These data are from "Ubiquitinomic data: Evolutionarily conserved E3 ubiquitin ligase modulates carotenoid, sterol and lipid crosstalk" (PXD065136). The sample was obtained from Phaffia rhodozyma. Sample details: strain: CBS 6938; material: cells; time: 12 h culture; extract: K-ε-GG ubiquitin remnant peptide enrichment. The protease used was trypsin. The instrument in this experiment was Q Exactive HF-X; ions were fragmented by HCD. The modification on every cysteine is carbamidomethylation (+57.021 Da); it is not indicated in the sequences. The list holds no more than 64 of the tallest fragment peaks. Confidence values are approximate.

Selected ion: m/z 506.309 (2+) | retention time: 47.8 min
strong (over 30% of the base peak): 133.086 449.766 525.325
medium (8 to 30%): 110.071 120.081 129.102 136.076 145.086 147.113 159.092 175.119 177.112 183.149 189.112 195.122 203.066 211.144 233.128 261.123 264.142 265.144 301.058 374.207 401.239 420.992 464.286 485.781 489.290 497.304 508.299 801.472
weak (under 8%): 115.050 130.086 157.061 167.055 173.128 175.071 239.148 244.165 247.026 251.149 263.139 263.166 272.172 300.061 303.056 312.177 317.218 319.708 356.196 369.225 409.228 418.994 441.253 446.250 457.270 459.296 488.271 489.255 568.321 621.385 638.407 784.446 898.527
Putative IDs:
* LPYIPRPR - 0.99
Molecular formula: C48H78N14O10
Theoretical neutral mass: 1010.6025 Da
Bond coverage: 6 of 7
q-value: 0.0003
Source protein: Ribosomal protein (A0A0F7SE76)
Species: Phaffia rhodozyma
Observed mass: 1010.603 Da
Residues whose order the peaks leave open: P5-R6
Explained peaks: 449.766 y7(2+) | 525.325 y4 | 374.207 b3 | 175.119 y1 | 261.123 internal-PY | 801.472 y6 | 508.299 y4-17 | 211.144 b2 | 136.076 immonium Y | 183.149 a2 | 401.239 y6(2+) | 233.128 internal-PY-28 | 497.304 precursor-18(2+) | 638.407 y5 | 441.253 y7-17(2+) | 272.172 y2 | 898.527 y7 | 621.385 y5-17 | 784.446 y6-17 | 263.166 y4(2+) | 319.708 y5(2+) | 356.196 b3-18